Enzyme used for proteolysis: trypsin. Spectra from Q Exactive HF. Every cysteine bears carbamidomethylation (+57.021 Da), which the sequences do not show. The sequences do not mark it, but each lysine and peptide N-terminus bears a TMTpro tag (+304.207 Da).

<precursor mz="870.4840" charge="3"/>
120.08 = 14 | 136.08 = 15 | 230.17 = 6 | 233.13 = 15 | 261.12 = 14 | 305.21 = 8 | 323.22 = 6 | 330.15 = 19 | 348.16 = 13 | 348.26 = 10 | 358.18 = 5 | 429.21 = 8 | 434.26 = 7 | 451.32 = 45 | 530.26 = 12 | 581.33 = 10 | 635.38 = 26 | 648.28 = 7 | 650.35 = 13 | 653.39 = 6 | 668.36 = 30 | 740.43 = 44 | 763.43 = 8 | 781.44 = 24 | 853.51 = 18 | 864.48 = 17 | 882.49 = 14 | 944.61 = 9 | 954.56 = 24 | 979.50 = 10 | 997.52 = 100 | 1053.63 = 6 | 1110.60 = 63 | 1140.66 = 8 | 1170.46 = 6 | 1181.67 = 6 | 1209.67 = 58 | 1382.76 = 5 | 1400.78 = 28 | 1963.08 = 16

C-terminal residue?
Lysine, written K.

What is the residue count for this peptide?
It contains 17 residues.

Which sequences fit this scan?
1) EFSITDLVPYSVTLSW(+15.99)K [strong]

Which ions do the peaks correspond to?
120.08 F immonium, 136.08 Y immonium, 233.13 internal-PY-CO, 261.12 internal-PY, 305.21 cleaved tag, 330.15 internal-PYS-H2O, 348.16 internal-PYS, 434.26 b(1), 451.32 y(1), 581.33 b(2), 635.38 y(2)-H2O, 650.35 b(3)-H2O, 653.39 y(2), 668.36 b(3), 740.43 y(3), 763.43 b(4)-H2O, 781.44 b(4), 853.51 y(4), 864.48 y(12)++, 882.49 b(5), 954.56 y(5), 979.50 b(6)-H2O, 997.52 b(6), 1053.63 y(6), 1110.60 b(7), 1140.66 y(7), 1181.67 a(8), 1209.67 b(8), 1382.76 y(9)-H2O, 1400.78 y(9)

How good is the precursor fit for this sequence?
The calculated value is m/z 870.4835, and the resulting error is +0.6 ppm.